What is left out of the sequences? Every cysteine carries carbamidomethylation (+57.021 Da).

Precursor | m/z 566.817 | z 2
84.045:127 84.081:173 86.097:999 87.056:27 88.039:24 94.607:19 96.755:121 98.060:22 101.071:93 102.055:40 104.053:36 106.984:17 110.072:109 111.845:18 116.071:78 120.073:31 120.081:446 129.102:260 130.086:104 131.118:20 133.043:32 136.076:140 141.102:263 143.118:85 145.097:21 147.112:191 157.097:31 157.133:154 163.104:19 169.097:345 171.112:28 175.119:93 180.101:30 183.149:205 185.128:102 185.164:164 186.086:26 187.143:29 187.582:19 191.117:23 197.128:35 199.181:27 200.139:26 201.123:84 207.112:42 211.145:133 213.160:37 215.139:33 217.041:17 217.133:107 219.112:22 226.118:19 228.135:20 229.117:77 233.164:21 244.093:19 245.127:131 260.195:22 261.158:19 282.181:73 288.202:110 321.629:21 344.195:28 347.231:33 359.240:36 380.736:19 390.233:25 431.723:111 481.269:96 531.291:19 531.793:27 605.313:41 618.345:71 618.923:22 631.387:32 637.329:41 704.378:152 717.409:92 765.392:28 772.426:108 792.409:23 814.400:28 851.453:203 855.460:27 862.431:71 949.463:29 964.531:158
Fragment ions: 147.112 -> y1 +K, 260.195 -> y2 +I, 347.231 -> y3 +S, 605.313 -> y5 +EE, 704.378 -> y6 +V, 851.453 -> y7 +F, 964.531 -> y8 +L, 531.291 -> y9++ +P, 169.097 -> b2 +AP, 282.181 -> b3 +L, 129.102 -> y1-H2O, 130.086 -> y1-NH3, 141.102 -> a2, 183.149 -> int PL-CO, 201.123 -> int SI, 211.145 -> int PL, 229.117 -> int VE, 233.164 -> int LF-CO, 261.158 -> int LF, 84.045 -> immonium E-H2O, 84.081 -> immonium K-NH3, 86.097 -> immonium L/I, 102.055 -> immonium E, 120.081 -> immonium F
Hits: {"APLFVEESIK": "confident"}
Elemental formula: C53H85N11O16 | Backbone bonds with an ion: 8 of 9 | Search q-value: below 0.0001 | From protein: Uncharacterized protein (TRIADDRAFT_61317, B3SAN0) | Position in protein: 214-223 | Measured neutral mass: 1131.619 Da

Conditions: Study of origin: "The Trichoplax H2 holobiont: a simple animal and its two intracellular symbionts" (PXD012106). Organism(s): Trichoplax sp. H2. Recorded for this sample: material: whole animals. Protease for the digest: trypsin. Instrument = Q Exactive; fragmentation = HCD.